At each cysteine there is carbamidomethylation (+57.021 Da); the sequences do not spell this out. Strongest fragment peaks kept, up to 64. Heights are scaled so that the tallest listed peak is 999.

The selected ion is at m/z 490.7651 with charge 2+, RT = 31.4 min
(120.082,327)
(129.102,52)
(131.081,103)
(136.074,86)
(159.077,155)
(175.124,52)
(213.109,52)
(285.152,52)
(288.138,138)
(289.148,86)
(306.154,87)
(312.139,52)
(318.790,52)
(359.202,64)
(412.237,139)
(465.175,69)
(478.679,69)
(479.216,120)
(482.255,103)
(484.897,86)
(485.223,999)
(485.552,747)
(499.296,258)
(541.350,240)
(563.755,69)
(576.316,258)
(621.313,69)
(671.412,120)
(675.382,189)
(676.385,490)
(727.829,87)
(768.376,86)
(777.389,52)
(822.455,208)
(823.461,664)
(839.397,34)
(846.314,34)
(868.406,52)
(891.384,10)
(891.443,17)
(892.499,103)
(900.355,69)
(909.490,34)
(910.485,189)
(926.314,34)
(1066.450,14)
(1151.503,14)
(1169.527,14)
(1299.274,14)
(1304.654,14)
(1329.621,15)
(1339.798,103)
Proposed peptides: {"ASFVNAMLK": "very high"}
Error: -0.4 ppm
Bond coverage: 4 of 8
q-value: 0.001
Protein: Proteasome activator subunit like (CEY00_Acc26002, A0A2R6PQA5)
Residues: 370-378
Precursor neutral mass: 979.516 Da
Order not fixed by the main ion series: N5-K9
Fragment assignments:
(120.082,327) = imm(F)
(129.102,52) = y1-H2O
(131.081,103) = a2
(136.074,86) = ?
(159.077,155) = b2
(175.124,52) = ?
(213.109,52) = ?
(285.152,52) = ?
(288.138,138) = b3-H2O
(289.148,86) = ?
(306.154,87) = ?
(312.139,52) = ?
(318.790,52) = ?
(359.202,64) = ?
(412.237,139) = ?
(465.175,69) = ?
(478.679,69) = ?
(479.216,120) = ?
(482.255,103) = prec-NH3++
(484.897,86) = ?
(485.223,999) = ?
(485.552,747) = ?
(499.296,258) = ?
(541.350,240) = ?
(563.755,69) = ?
(576.316,258) = y5
(621.313,69) = ?
(671.412,120) = ?
(675.382,189) = y6
(676.385,490) = ?
(727.829,87) = ?
(768.376,86) = ?
(777.389,52) = ?
(822.455,208) = y7
(823.461,664) = ?
(839.397,34) = ?
(846.314,34) = ?
(868.406,52) = ?
(891.384,10) = ?
(891.443,17) = ?
(892.499,103) = ?
(900.355,69) = ?
(909.490,34) = y8
(910.485,189) = ?
(926.314,34) = ?
(1066.450,14) = ?
(1151.503,14) = ?
(1169.527,14) = ?
(1299.274,14) = ?
(1304.654,14) = ?
(1329.621,15) = ?
(1339.798,103) = ?

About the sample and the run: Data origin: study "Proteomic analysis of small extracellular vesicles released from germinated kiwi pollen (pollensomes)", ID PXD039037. Organism(s): Actinidia chinensis. Sample conditions: material: extracellular vesicles from pollen; treatment: germinated pollen; medium: germination medium (10% sucrose, boric acid, calcium nitrate). Protease for the digest: trypsin. These spectra were measured on TripleTOF 6600.